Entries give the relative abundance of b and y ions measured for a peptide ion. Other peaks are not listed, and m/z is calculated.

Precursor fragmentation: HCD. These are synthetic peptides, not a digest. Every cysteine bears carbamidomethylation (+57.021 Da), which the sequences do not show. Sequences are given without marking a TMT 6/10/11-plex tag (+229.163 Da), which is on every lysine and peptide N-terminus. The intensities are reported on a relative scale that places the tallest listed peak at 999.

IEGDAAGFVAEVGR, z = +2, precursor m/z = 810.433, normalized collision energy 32
175.119 270 y1
232.140 80 y2
331.209 549 y3
343.254 619 b1
460.251 50 y4
472.297 569 b2
529.318 70 b3
531.289 110 y5
630.357 70 y6
644.345 999 b4
715.382 180 b5
777.425 60 y7
786.419 220 b6
834.447 190 y8
843.441 320 b7
905.484 150 y9
976.521 919 y10
990.509 360 b8
1089.578 180 b9
1091.548 70 y11
1148.569 370 y12
1160.615 170 b10
1277.612 380 y13
1289.657 160 b11
1445.747 60 b13

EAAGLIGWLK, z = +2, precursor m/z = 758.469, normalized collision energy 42
359.213 819 b1
376.276 789 y1
430.250 569 b2
489.360 480 y2
501.287 430 b3
558.308 999 b4
671.393 899 b5
675.439 180 y3
732.461 519 y4
784.477 310 b6
841.498 400 b7
845.545 200 y5
958.629 30 y6
1015.650 120 y7
1027.577 80 b8
1086.687 40 y8
1140.661 40 b9
1157.724 60 y9

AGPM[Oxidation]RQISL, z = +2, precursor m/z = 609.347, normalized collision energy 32
132.102 80 y1
219.134 679 y2
301.207 999 b1
332.218 60 y3
358.229 500 b2
379.713 919 b5²⁺
443.742 410 b6²⁺
455.282 40 b3
460.277 90 y4
500.284 739 b7²⁺
543.800 749 b8²⁺
616.378 200 y5
758.418 30 b5
860.466 90 y7
917.487 270 y8
999.561 340 b7

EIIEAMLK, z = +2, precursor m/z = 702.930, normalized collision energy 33
359.213 999 b1
376.276 679 y1
472.297 769 b2
489.360 350 y2
585.381 440 b3
620.400 290 y3
691.437 470 y4
714.424 490 b4
785.461 330 b5
820.480 370 y5
916.501 220 b6
933.564 290 y6
1029.585 120 b7
1046.648 170 y7

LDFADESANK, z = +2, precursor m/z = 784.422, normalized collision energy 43
343.254 290 b1
376.276 270 y1
458.281 999 b2
490.319 160 y2
561.356 90 y3
605.350 150 b3
648.388 140 y4
676.387 80 b4
777.430 80 y5
791.414 260 b5
892.457 60 y6
920.456 70 b6
963.494 30 y7
1007.488 40 b7
1078.525 20 b8
1110.563 30 y8
1192.568 10 b9
1225.590 10 y9

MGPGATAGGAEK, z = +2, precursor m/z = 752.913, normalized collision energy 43
361.211 999 b1
376.276 809 y1
418.232 749 b2
505.318 300 y2
515.285 70 b3
544.301 90 y10²⁺
572.306 310 b4
576.355 180 y3
633.377 250 y4
643.344 360 b5
690.398 480 y5
744.391 260 b6
761.435 360 y6
815.428 120 b7
862.483 280 y7
872.450 110 b8
929.471 120 b9
933.520 80 y8
990.542 110 y9
1000.508 90 b10
1087.594 140 y10
1129.551 70 b11
1144.616 220 y11

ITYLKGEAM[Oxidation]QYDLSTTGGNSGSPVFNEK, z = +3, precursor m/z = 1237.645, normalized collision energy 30
343.254 176 b1
376.276 294 y1
444.302 59 b2
481.779 118 y6²⁺
505.318 176 y2
539.357 118 b5²⁺
607.365 59 b3
619.361 294 y3
632.389 176 b7²⁺
667.908 59 b8²⁺
720.449 118 b4
741.426 59 b9²⁺
766.430 411 y4
805.455 118 b10²⁺
886.987 176 b11²⁺
944.500 764 b12²⁺
962.551 999 y6
1001.042 411 b13²⁺
1044.558 235 b14²⁺
1049.583 176 y7
1077.707 59 b5
1095.082 118 b15²⁺
1106.604 353 y8
1145.606 176 b16²⁺
1174.116 118 b17²⁺
1193.636 353 y9
1202.627 176 b18²⁺
1259.649 176 b19²⁺
1263.771 118 b7
1303.165 118 b20²⁺
1307.679 118 y10
1331.675 59 b21²⁺
1334.808 59 b8
1364.701 176 y11
1375.191 235 b22²⁺
1421.722 294 y12
1423.718 59 b23²⁺
1522.770 176 y13
1623.818 118 y14
1710.850 118 y15
1823.934 59 y16